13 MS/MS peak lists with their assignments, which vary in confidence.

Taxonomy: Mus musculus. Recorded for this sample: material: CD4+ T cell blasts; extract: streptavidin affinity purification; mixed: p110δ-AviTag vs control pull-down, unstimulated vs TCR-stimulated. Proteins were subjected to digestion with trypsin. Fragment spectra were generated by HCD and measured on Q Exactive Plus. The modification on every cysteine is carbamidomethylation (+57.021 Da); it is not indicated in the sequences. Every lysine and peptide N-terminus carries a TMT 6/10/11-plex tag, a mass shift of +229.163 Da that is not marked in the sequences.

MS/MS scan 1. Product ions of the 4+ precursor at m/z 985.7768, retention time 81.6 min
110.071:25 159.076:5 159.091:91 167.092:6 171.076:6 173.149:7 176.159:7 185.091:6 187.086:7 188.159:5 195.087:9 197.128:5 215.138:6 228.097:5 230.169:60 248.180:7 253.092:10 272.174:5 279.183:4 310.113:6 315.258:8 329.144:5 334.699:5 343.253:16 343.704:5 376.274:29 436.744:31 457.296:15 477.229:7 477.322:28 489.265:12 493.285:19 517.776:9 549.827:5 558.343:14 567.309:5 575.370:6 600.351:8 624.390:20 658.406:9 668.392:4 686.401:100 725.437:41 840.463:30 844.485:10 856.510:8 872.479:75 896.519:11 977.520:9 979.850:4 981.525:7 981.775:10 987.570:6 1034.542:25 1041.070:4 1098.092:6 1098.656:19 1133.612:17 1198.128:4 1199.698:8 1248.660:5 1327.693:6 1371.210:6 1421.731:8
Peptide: INTQWLLTSGTTEANAW(+31.99)KSTLVGHDTFTK - fairly confident, 85%; or none of these - doubtful, 15%
Share of listed intensity explained: 83% | Backbone bonds with an ion: 21 of 28
Peaks accounted for:
376.274,y1
477.322,y2
624.390,y3
725.437,y4
840.463,y5
977.520,y6
489.265,y6++
1034.542,y7
517.776,y7++
1133.612,y8
567.309,y8++
896.519,y12++
1041.070,y14++
1098.092,y15++
1198.128,y17++
1248.660,y18++
1327.693,y20++
1371.210,y21++
1421.731,y22++
343.253,b1
457.296,b2
558.343,b3
686.401,b4
872.479,b5
1098.656,b7
1199.698,b8
668.392,b4-H2O
315.258,a1
658.406,a4
844.485,a5
981.525,precursor-NH3++++
159.076,int. GT
167.092,int. GH-CO
195.087,int. GH
197.128,int. LT-H2O
215.138,int. LT
253.092,int. HD
310.113,int. GHD
110.071,immonium H
159.091,immonium W
230.169,whole tag
981.775,precursor-NH3++++ iso1

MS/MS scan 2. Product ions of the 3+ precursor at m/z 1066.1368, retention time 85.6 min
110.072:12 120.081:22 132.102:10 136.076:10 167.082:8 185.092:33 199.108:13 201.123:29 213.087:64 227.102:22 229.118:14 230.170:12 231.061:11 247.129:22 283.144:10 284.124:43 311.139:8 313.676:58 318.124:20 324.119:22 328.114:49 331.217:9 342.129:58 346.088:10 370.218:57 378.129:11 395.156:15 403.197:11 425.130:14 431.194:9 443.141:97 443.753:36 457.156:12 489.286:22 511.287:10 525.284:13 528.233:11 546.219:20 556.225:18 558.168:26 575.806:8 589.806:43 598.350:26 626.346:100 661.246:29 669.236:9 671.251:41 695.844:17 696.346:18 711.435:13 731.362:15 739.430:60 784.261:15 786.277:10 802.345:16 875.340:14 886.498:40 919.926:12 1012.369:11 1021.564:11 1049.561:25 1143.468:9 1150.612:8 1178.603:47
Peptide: TTGHIFYEPDAFDDVDPEDPDDDLDI with an M+1 precursor - confident, 99%
Share of listed intensity explained: 87% | Backbone bonds with an ion: 14 of 25
Peaks accounted for:
132.102,y1
247.129,y2
802.345,y7
1143.468,y10
331.217,b1
489.286,b3
626.346,b4
313.676,b4++
739.430,b5
370.218,b5++
886.498,b6
443.753,b6++
1049.561,b7
525.284,b7++
1178.603,b8
589.806,b8++
695.844,b10++
731.362,b11++
919.926,b14++
229.118,y2-H2O
598.350,a4
711.435,a5
1021.564,a7
1150.612,a8
185.092,int. PD-CO
199.108,int. EP-CO
213.087,int. PD
227.102,int. EP
231.061,int. DD
283.144,int. FY-CO
284.124,int. PDA
311.139,int. FY
324.119,int. EPD-H2O
328.114,int. DPD
342.129,int. EPD
346.088,int. DDD
378.129,int. FDD
431.194,int. PDAF
443.141,int. DPDD
457.156,int. DPED
546.219,int. PDAFD
556.225,int. PDDDL
661.246,int. PDAFDD
669.236,int. PEDPDD
671.251,int. PDDDLD
110.072,immonium H
120.081,immonium F
136.076,immonium Y
230.170,whole tag
696.346,b10++ iso1

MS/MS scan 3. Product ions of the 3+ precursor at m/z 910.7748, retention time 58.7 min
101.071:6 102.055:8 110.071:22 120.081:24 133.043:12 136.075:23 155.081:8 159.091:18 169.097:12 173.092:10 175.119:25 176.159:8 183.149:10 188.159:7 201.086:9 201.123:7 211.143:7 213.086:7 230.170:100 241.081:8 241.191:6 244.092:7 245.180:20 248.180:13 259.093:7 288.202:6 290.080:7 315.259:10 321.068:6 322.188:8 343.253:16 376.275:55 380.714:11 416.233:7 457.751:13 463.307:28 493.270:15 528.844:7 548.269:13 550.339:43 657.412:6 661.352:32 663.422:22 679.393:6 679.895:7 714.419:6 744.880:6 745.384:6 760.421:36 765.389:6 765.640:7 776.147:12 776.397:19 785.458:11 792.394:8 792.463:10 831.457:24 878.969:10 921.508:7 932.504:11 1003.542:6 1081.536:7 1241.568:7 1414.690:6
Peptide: CASLVATAEENLCCEELSSK with an M+1 precursor - confident, 98%
Share of listed intensity explained: 46% | Backbone bonds with an ion: 14 of 19
Peaks accounted for:
376.275,y1
463.307,y2
550.339,y3
663.422,y4
792.463,y5
921.508,y6
1081.536,y7
1241.568,y8
548.269,b3
661.352,b4
760.421,b5
831.457,b6
932.504,b7
1003.542,b8
102.055,immonium E
133.043,immonium C(cam)
230.170,whole tag

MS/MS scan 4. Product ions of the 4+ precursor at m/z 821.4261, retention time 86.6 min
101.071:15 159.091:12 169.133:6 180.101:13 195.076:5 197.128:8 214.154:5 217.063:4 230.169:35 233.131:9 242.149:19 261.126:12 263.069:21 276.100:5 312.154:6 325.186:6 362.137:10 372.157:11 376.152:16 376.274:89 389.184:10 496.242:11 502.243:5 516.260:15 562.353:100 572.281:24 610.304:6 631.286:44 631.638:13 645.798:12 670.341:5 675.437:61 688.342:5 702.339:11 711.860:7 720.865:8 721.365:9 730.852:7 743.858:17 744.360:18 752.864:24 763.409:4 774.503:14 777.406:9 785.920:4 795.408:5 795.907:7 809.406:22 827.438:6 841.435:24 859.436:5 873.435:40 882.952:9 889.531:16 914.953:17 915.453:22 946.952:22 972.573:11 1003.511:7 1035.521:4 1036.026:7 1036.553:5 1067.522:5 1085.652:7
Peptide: NGDDLRQDM(+15.99)LTLQM(+31.99)IQLMDVLWK - fairly confident, 90%
Share of listed intensity explained: 67% | Backbone bonds with an ion: 14 of 22
Peaks accounted for:
376.274,y1
562.353,y2
675.437,y3
774.503,y4
889.531,y5
721.365,y21++++
516.260,b3
631.286,b4
572.281,b8++
645.798,b9++
702.339,b10++
752.864,b11++
809.406,b12++
873.435,b13++
743.858,b11-H2O++
214.154,int. LQ-CO
233.131,int. M(+15.99)L-CO
242.149,int. LQ
261.126,int. M(+15.99)L
263.069,int. DM(+15.99)
376.152,int. DM(+15.99)L
101.071,immonium Q
159.091,immonium W
230.169,whole tag
744.360,b11-H2O++ iso1

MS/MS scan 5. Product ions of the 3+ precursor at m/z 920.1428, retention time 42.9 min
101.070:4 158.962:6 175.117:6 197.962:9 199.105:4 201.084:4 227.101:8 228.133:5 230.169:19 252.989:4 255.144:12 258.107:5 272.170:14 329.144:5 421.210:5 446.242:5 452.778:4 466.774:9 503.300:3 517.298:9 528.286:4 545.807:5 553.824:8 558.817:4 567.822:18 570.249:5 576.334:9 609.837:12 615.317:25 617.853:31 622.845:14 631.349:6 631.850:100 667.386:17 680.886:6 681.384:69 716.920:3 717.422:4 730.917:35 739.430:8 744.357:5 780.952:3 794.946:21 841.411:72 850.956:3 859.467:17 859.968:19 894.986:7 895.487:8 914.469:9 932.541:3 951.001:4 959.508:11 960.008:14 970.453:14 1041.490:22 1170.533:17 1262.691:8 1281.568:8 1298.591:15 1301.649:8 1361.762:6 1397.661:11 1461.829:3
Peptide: SEKETTQVVQEAEPESGAQPR - confident, 99%
Share of listed intensity explained: 82% | Backbone bonds with an ion: 16 of 20
Peaks accounted for:
175.117,y1
272.170,y2
528.286,y5
615.317,y6
744.357,y7
841.411,y8
421.210,y8++
970.453,y9
1041.490,y10
1170.533,y11
1298.591,y12
1397.661,y13
446.242,b2
932.541,b4
466.774,b4++
517.298,b5++
567.822,b6++
1262.691,b7
631.850,b7++
1361.762,b8
681.384,b8++
730.917,b9++
794.946,b10++
859.467,b11++
894.986,b12++
959.508,b13++
255.144,y2-NH3
1281.568,y12-NH3
558.817,b6-H2O++
622.845,b7-H2O++
850.956,b11-NH3++
951.001,b13-NH3++
914.469,precursor-NH3+++
199.105,int. EP-CO
201.084,int. EA
227.101,int. EP
228.133,int. QV
258.107,int. QE
329.144,int. QEA
570.249,int. PESGAQ
101.070,immonium Q
230.169,whole tag
859.968,b11++ iso1
895.487,b12++ iso1
960.008,b13++ iso1

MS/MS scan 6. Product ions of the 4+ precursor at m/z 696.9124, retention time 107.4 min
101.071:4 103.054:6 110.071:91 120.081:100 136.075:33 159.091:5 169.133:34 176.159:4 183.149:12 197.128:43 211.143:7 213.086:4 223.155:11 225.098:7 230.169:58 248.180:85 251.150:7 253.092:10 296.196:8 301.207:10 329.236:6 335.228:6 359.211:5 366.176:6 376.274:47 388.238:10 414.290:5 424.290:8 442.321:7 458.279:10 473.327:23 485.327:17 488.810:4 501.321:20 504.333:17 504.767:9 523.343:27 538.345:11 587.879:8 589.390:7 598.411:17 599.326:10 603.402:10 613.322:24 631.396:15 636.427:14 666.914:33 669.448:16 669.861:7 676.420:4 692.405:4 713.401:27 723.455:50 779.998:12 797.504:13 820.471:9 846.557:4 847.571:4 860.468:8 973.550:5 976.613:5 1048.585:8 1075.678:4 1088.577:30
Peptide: ASLPDFLDHIIASVVENKK with an M+1 precursor - confident, 99%
Share of listed intensity explained: 61% | Backbone bonds with an ion: 16 of 18
Peaks accounted for:
376.274,y1
847.571,y3
424.290,y3++
976.613,y4
488.810,y4++
1075.678,y5
538.345,y5++
587.879,y6++
631.396,y7++
666.914,y8++
723.455,y9++
779.998,y10++
301.207,b1
388.238,b2
501.321,b3
713.401,b5
860.468,b6
973.550,b7
1088.577,b8
613.322,b9++
669.861,b10++
473.327,a3
692.405,precursor-NH3++++
183.149,int. LP-CO
211.143,int. LP
213.086,int. PD
223.155,int. HI-CO
225.098,int. DH-CO
251.150,int. HI
253.092,int. DH
366.176,int. LDH
110.071,immonium H
120.081,immonium F
230.169,whole tag

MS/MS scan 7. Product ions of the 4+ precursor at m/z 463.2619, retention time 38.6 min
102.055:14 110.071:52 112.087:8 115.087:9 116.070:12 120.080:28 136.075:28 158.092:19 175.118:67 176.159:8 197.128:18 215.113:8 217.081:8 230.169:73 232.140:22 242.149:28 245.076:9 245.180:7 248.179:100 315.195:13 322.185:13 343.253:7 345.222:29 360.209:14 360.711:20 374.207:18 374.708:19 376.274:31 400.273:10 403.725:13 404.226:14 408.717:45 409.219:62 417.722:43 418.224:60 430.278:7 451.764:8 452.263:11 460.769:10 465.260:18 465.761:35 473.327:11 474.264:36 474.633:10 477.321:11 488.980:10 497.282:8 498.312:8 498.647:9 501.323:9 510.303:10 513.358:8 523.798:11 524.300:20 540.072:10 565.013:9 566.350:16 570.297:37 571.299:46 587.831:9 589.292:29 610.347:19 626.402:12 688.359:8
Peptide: HATAHSLVLVDELGR with an M+3 precursor - confident, 99%
Share of listed intensity explained: 52% | Backbone bonds with an ion: 10 of 14
Peaks accounted for:
175.118,y1
232.140,y2
345.222,y3
474.264,y4
589.292,y5
688.359,y6
610.347,b4
374.207,b5++
417.722,b6++
523.798,b8++
158.092,y1-NH3
215.113,y2-NH3
408.717,b6-H2O++
465.260,b7-H2O++
409.219,int. AHSL
102.055,immonium E
110.071,immonium H
112.087,immonium R-NH3
230.169,whole tag
374.708,b5++ iso1
418.224,b6++ iso1
465.761,b7-H2O++ iso1
524.300,b8++ iso1

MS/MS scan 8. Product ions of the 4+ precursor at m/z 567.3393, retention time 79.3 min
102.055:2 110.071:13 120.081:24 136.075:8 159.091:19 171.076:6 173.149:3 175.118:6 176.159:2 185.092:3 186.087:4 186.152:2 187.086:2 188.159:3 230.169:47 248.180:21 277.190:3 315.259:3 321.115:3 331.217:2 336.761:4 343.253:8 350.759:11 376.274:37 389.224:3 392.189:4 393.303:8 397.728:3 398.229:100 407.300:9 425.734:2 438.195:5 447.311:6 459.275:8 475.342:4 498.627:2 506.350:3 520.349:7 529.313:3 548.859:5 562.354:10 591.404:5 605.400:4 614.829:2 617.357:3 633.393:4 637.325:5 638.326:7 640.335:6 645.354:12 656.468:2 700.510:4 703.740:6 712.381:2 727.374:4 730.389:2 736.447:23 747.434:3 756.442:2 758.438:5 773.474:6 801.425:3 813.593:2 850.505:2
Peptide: LKIPEGLFDPSNVK plus a sodium ion in place of a proton (+21.982 Da), site not determined - fairly confident, 90%
Peaks accounted for:
376.274,y1
475.342,y2
773.474,y5
727.374,y11++
343.253,b1
700.510,b2
350.759,b2++
813.593,b3
407.300,b3++
520.349,b5++
548.859,b6++
605.400,b7++
747.434,b9++
756.442,y5-NH3
447.311,b4-NH3++
315.259,a1
102.055,immonium E
120.081,immonium F
230.169,whole tag

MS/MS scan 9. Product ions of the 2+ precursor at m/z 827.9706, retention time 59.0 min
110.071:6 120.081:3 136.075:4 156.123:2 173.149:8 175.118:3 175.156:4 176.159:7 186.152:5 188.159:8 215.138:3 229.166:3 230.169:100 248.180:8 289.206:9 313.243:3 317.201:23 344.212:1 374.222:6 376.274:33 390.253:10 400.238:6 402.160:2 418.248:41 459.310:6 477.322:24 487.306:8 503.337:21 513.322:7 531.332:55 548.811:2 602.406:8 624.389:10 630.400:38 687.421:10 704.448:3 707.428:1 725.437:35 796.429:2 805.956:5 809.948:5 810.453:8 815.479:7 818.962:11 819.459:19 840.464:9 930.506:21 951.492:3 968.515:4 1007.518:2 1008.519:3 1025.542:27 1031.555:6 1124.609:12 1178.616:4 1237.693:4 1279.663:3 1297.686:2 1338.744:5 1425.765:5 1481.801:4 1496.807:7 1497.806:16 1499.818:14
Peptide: STLVGQDTFTK - leaning, 75%; or none of these - doubtful, 25%
Peaks accounted for:
376.274,y1
477.322,y2
624.389,y3
725.437,y4
840.464,y5
968.515,y6
1025.542,y7
1124.609,y8
1237.693,y9
1338.744,y10
317.201,b1
418.248,b2
531.332,b3
630.400,b4
687.421,b5
815.479,b6
930.506,b7
1031.555,b8
1178.616,b9
1279.663,b10
459.310,y2-H2O
707.428,y4-H2O
951.492,y6-NH3
1008.519,y7-NH3
400.238,b2-H2O
513.322,b3-H2O
289.206,a1
390.253,a2
503.337,a3
602.406,a4
818.962,precursor-H2O++
819.459,precursor-NH3++
215.138,int. TL
402.160,int. GQDT
120.081,immonium F
230.169,whole tag

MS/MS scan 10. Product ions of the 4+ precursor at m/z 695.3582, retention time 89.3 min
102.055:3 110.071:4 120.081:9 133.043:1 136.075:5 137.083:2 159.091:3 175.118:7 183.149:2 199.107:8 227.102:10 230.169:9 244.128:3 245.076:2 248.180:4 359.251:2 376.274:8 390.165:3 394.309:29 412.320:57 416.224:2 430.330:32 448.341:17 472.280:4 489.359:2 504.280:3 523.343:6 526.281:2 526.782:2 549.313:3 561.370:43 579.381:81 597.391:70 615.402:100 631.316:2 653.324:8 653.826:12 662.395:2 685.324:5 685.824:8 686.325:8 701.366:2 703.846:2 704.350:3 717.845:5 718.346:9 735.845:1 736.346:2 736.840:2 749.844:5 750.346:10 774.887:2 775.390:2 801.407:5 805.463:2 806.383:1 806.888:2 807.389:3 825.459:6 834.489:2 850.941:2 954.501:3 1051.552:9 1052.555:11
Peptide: RVFIM(+15.99)DSCDELIPEYLNFIR with an M+3 precursor - fairly confident, 90%
Share of listed intensity explained: 18% | Backbone bonds with an ion: 10 of 19
Peaks accounted for:
175.118,y1
549.313,y4
662.395,y5
825.459,y6
954.501,y7
1051.552,y8
526.281,y8++
504.280,b6++
685.324,b9++
749.844,b10++
806.383,b11++
102.055,immonium E
120.081,immonium F
133.043,immonium C(cam)
136.075,immonium Y
230.169,whole tag
526.782,y8++ iso1
685.824,b9++ iso1
686.325,b9++ iso2
750.346,b10++ iso1
806.888,b11++ iso1
807.389,b11++ iso2
1052.555,y8 iso1

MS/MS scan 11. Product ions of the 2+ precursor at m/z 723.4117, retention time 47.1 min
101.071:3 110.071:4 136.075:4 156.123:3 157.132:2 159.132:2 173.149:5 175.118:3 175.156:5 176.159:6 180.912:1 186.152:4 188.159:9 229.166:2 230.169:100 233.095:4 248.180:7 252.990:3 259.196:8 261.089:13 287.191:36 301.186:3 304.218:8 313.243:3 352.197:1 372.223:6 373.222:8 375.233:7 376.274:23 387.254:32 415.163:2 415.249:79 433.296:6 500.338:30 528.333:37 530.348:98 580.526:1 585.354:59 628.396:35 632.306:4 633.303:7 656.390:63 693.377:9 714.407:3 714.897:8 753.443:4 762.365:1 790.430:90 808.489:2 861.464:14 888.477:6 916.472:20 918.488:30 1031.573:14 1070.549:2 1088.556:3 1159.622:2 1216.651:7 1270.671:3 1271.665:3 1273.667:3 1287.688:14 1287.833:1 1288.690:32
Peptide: GQIGAPM(+31.99)PGK - fairly confident, 90%
Share of listed intensity explained: 82% | Backbone bonds with an ion: 9 of 9
Peaks accounted for:
376.274,y1
433.296,y2
530.348,y3
693.377,y4
790.430,y5
861.464,y6
918.488,y7
1031.573,y8
1159.622,y9
287.191,b1
415.249,b2
528.333,b3
585.354,b4
656.390,b5
753.443,b6
916.472,b7
1070.549,b9
259.196,a1
387.254,a2
500.338,a3
628.396,a5
888.477,a7
714.407,precursor-H2O++
714.897,precursor-NH3++
233.095,int. PM(+31.99)-CO
261.089,int. PM(+31.99)
415.163,int. PM(+31.99)PG
101.071,immonium Q
230.169,whole tag

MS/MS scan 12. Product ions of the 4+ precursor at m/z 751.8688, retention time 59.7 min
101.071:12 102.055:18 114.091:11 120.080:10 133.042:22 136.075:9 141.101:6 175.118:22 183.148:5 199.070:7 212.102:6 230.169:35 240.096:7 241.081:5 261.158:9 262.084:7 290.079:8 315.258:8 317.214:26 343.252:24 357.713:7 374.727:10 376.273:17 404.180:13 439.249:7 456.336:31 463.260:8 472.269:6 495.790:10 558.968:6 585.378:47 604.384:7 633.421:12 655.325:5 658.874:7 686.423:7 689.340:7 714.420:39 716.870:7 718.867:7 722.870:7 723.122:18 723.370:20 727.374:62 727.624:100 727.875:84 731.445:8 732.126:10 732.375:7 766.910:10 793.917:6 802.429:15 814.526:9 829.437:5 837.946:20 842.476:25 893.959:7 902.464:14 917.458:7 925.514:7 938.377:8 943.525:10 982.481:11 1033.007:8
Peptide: LLEEQTCEAASETRS(+79.97)IEDKTR - leaning, 75%; or LLEEQTCEAASET(+79.97)RSIEDKTR - doubtful, 10%; or LLEEQTCEAAS(+79.97)ETRSIEDKTR - doubtful, 10%
Same sequence; the site is what is uncertain.
Peaks accounted for (first sequence):
175.118,y1
633.421,y3
317.214,y3++
374.727,y4++
439.249,y5++
495.790,y6++
343.252,b1
456.336,b2
585.378,b3
714.420,b4
842.476,b5
943.525,b6
658.874,y9-H3PO4++
766.910,y11-H3PO4++
802.429,y12-H3PO4++
837.946,y13-H3PO4++
902.464,y14-H3PO4++
982.481,y15-H3PO4++
1033.007,y16-H3PO4++
925.514,b6-H2O
315.258,a1
686.423,a4
727.374,precursor-H3PO4++++
262.084,int. TC
290.079,int. CE
101.071,immonium Q
102.055,immonium E
133.042,immonium C(cam)
230.169,whole tag
727.624,precursor-H3PO4++++ iso1
727.875,precursor-H3PO4++++ iso2

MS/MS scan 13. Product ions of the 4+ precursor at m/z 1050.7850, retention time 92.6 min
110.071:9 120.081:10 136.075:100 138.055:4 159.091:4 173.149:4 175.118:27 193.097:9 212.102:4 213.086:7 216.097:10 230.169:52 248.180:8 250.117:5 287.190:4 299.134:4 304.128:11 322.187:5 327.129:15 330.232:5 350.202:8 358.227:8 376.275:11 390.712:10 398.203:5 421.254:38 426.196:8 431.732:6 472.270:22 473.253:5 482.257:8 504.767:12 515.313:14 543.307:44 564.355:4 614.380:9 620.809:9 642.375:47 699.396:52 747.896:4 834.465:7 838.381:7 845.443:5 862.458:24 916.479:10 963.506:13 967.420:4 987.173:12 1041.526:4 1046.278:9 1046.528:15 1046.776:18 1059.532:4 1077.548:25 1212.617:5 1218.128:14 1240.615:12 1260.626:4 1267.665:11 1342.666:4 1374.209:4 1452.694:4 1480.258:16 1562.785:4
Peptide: GANAVGYTNYPDNVVFKFCEVAKENGMDVFR with an M+1 precursor - confident, 99%
Share of listed intensity explained: 82% | Backbone bonds with an ion: 19 of 30
Peaks accounted for:
175.118,y1
322.187,y2
421.254,y3
838.381,y7
967.420,y8
747.896,y11++
1218.128,y16++
1267.665,y17++
845.443,y17+++
1374.209,y19++
916.479,y19+++
1480.258,y21++
987.173,y21+++
1041.526,y22+++
287.190,b1
358.227,b2
472.270,b3
543.307,b4
642.375,b5
699.396,b6
862.458,b7
963.506,b8
1077.548,b9
1240.615,b10
1452.694,b12
1059.532,b9-H2O
330.232,a2
515.313,a4
614.380,a5
834.465,a7
1212.617,a10
1046.278,precursor-NH3++++
213.086,int. PD
216.097,int. TN
327.129,int. PDN
426.196,int. PDNV
120.081,immonium F
136.075,immonium Y
230.169,whole tag
1046.528,precursor-NH3++++ iso1
1046.776,precursor-NH3++++ iso2